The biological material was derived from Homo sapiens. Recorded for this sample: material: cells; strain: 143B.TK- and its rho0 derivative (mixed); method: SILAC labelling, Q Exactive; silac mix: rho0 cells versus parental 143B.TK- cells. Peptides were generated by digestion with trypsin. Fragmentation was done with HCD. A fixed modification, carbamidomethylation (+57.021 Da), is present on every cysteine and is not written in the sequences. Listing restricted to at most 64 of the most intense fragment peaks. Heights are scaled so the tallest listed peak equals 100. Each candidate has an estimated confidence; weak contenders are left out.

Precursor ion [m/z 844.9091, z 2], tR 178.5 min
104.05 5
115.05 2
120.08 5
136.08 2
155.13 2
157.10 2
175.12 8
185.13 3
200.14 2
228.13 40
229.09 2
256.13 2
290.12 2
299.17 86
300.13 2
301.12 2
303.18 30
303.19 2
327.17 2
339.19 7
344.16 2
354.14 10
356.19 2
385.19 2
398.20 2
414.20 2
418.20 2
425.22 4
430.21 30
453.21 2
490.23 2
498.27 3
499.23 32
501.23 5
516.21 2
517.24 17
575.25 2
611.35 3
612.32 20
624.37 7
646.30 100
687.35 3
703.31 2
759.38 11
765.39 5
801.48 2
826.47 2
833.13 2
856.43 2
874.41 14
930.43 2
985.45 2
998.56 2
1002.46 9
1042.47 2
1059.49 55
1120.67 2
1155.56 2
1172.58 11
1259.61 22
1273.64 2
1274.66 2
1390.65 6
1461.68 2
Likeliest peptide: (+43.01)-AIAMSLGQDIPMDQR, near certain, 99%
Molecular formula: C69H117N21O24S2 | Precursor error: +0.9 ppm | Bonds covered: 13 of 14 | From protein: E3 ubiquitin-protein ligase HUWE1 (HUWE1, Q7Z6Z7) | Protein positions: 1378-1392 | Organism: Homo sapiens | Observed mass: 1687.804 Da
Fragment matches:
ion	m/z
Imm-M	104.05
b1	115.05
y1	175.12
int. IA	185.13
a2	200.14
b2	228.13
int. AMS	290.12
b3	299.17
int. GQD	301.12
y2	303.18
int. LGQD	414.20
y3	418.20
b4	430.21
b5-H2O	499.23
b5	517.24
b6-H2O	612.32
y5	646.30
b7	687.35
y6	759.38
y7	874.41
b9	930.43
y8-NH3	985.45
y8	1002.46
y9-NH3	1042.47
y9	1059.49
y10-NH3	1155.56
y10	1172.58
y11	1259.61
y12	1390.65
y13	1461.68